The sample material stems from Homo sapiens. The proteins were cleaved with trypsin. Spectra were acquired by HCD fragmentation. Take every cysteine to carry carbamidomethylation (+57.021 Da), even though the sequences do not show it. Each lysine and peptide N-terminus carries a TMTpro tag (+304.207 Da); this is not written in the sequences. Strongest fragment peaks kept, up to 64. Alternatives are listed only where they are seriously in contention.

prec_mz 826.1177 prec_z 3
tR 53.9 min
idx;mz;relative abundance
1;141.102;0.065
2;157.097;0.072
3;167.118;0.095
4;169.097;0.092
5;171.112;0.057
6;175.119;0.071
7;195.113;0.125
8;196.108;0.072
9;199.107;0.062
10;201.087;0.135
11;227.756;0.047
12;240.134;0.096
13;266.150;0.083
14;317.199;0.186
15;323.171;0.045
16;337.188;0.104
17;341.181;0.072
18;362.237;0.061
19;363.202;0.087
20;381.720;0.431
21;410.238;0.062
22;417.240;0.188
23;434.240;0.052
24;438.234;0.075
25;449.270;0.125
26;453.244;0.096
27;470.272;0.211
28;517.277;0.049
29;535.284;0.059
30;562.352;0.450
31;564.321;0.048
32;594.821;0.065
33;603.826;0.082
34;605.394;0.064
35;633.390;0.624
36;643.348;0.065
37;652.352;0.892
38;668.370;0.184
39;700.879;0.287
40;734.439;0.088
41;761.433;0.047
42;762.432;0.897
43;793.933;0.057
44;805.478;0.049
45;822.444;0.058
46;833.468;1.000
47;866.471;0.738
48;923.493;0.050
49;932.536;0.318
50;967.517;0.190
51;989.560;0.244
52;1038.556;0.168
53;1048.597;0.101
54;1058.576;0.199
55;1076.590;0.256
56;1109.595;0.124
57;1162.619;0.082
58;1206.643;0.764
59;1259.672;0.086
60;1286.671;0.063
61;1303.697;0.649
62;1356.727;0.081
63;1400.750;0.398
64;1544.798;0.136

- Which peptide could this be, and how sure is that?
  GSLAEAVGSPPPAATPTPTPPTR [99%]

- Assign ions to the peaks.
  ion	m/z
int. PA-CO	141.102
int. VG	157.097
int. PP-CO	167.118
int. PA	169.097
int. AV	171.112
y1	175.119
int. PP	195.113
int. TP	199.107
int. AE	201.087
int. PAA	240.134
int. PPA	266.150
int. PPAA	337.188
int. VGSP	341.181
b1	362.237
int. PPPA	363.202
int. PPPAA	434.240
int. PPAAT	438.234
b2	449.270
y4-NH3	453.244
y4	470.272
int. PPPAAT	535.284
b3	562.352
y12-H2O++	594.821
y12++	603.826
a4	605.394
b4	633.390
y13-H2O++	643.348
y13++	652.352
y6	668.370
y14++	700.879
a5	734.439
b5	762.432
a6	805.478
y17++	822.444
b6	833.468
y8	866.471
b7	932.536
y9	967.517
b8	989.560
y10	1038.556
a9	1048.597
b9-H2O	1058.576
b9	1076.590
y11	1109.595
y12	1206.643
y13-NH3	1286.671
y13	1303.697
y14	1400.750
y16	1544.798

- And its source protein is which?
  Epsin-1 (EPN1, Q9Y6I3), residues 446 to 468.